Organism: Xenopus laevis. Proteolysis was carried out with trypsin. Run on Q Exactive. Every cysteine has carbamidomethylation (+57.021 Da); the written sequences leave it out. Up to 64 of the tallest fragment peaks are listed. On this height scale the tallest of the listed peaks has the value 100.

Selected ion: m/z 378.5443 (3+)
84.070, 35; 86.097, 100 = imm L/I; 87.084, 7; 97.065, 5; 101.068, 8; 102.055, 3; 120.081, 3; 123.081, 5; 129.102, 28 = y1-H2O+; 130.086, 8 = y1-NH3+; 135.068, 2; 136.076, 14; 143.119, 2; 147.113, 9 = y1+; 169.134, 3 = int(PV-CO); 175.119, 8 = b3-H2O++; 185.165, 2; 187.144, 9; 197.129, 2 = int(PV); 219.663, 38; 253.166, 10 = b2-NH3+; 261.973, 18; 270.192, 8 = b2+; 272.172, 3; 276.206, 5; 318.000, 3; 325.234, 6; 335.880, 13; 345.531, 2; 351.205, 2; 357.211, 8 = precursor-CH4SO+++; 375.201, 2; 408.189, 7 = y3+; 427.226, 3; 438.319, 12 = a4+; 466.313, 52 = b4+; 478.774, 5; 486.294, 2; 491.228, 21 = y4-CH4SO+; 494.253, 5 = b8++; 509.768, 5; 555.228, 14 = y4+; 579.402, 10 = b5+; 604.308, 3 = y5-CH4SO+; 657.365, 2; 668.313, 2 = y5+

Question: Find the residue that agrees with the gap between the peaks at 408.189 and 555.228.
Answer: With a residue mass of 147.035, methionine (M) with oxidation matches the gap of 147.039.

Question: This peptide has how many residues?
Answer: A total of 9 residues.

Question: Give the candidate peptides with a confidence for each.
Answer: IRPVLM[Oxidation]M[Oxidation]NK - very strong

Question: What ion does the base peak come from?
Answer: Peak m/z 86.097 -> imm L/I: the immonium ion of leucine or isoleucine.

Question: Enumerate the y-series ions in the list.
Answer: y1, y3, y4 and y5.